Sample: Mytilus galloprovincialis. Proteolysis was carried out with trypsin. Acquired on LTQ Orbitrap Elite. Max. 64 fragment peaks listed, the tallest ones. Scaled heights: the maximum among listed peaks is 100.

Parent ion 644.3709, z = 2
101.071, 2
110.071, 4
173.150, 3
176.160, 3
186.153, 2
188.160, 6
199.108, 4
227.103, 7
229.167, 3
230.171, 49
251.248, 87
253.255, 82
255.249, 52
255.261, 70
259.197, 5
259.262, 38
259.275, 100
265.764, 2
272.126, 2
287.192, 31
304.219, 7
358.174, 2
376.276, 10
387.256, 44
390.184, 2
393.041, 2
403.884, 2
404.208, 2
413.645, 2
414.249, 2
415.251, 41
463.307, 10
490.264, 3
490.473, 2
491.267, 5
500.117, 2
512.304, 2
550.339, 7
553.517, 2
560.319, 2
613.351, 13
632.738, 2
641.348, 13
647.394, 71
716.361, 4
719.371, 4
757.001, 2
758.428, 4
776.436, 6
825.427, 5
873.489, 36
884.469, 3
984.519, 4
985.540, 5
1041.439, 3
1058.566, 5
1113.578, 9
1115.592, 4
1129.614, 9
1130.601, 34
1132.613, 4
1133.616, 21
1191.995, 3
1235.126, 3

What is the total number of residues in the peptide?
Number of residues: 8.

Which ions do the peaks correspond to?
y4 647.39; cleaved tag 230.17; a2 387.26; b2 415.25; y6 873.49; b1 287.19; b4 641.35; a4 613.35; y1 376.28; y2 463.31; y3 550.34; y5 776.44; b6 825.43; a1 259.20; y7-NH3 984.52; y5-H2O 758.43; b3 512.30; Q immonium 101.07; internal PSS 272.13

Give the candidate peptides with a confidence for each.
(+229.16)-GQPEPSSK(+229.16) (99%)

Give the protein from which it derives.
SH2 domain-containing protein (MGAL_10B028319, A0A8B6ETC0), residues 358 to 365.

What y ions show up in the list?
y1, y2, y3, y4, y5 and y6.

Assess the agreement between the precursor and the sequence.
A theoretical m/z of 644.3691 puts the error at +2.8 ppm.

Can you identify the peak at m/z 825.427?
It is b6 at m/z 825.427: the first 6 residues (GQPEPS), charge 1+.